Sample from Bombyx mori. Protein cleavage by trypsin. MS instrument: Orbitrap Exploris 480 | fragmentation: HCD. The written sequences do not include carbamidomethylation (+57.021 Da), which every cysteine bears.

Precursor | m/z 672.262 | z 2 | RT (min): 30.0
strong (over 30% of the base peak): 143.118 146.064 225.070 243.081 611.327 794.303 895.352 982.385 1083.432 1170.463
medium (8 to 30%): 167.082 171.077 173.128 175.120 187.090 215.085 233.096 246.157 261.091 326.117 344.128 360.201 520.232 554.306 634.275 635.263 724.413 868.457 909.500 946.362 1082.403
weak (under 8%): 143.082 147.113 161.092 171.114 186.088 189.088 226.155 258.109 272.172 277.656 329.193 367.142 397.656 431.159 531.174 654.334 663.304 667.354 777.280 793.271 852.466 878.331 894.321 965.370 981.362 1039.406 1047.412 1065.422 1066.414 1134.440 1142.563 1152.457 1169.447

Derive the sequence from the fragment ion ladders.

Precursor record: m/z 672.262 | charge 2+ | neutral mass 1342.509 Da.

y series (read from the C-terminus; start 19.018, water plus a proton):
y1 175.120: +156.102 = R
y2 246.157: +71.037 = A
y3 360.201: +114.044 = N
y4 520.232: +160.031 = C(+57.02)
y5 634.275: +114.043 = N
y6 794.303: +160.028 = C(+57.02)
y7 895.352: +101.049 = T
y8 982.385: +87.033 = S
y9 1083.432: +101.047 = T
y10 1170.463: +87.031 = S
Subtract the last y ion from the whole peptide (MH+): 173.05 = M(+15.99) with the terminal +26.02

Calculated mass 1342.506 Da; matched peptide (+26.02)-M(+15.99)STSTCNCNAR.

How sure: 90%
Fragment annotation: 175.120 y1, 246.157 y2, 360.201 y3, 520.232 y4, 634.275 y5, 794.303 y6, 397.656 y6++, 895.352 y7, 982.385 y8, 1083.432 y9, 1170.463 y10, 261.091 b2, 777.280 y6-NH3, 878.331 y7-NH3, 1065.422 y9-H2O, 1066.414 y9-NH3, 1152.457 y10-H2O, 243.081 b2-H2O, 344.128 b3-H2O, 431.159 b4-H2O, 146.064 a1, 233.096 a2, 161.092 int. ST-CO, 171.077 int. ST-H2O, 186.088 int. NA, 189.088 int. ST